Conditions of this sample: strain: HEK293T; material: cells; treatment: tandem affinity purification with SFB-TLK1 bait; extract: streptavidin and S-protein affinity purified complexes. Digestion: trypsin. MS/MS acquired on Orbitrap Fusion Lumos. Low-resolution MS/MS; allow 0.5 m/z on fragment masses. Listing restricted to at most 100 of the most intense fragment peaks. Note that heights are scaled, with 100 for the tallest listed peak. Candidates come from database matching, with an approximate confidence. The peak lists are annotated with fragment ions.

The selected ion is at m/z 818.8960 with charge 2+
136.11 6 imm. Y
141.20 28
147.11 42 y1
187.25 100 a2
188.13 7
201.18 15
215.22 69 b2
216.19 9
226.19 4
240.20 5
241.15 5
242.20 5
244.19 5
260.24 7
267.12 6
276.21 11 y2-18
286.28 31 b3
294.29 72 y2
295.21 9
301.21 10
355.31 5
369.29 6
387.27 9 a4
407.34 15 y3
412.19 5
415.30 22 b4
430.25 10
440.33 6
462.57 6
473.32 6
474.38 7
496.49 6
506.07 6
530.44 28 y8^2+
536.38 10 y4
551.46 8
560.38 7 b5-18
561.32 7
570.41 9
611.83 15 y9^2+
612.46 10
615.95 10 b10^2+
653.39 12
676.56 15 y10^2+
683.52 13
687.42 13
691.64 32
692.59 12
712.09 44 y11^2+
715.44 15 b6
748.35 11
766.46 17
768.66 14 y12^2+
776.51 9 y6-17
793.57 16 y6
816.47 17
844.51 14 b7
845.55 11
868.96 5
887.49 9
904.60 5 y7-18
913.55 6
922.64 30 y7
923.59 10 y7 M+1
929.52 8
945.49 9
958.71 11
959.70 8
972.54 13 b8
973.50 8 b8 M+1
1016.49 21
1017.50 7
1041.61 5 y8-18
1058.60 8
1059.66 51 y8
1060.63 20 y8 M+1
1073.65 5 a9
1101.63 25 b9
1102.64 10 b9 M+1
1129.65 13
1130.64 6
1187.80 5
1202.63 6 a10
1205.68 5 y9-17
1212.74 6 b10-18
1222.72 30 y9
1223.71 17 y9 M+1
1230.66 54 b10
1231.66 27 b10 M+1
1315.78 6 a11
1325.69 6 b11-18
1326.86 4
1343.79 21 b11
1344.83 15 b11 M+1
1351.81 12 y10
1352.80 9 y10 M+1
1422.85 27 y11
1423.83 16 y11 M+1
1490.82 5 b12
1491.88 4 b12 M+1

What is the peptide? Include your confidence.
TLAEYHEQEEIFK 99%

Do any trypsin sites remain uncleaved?
None were missed.

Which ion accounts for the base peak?
It is a2 at m/z 187.25: the first 2 residues (TL), charge 1+, minus CO.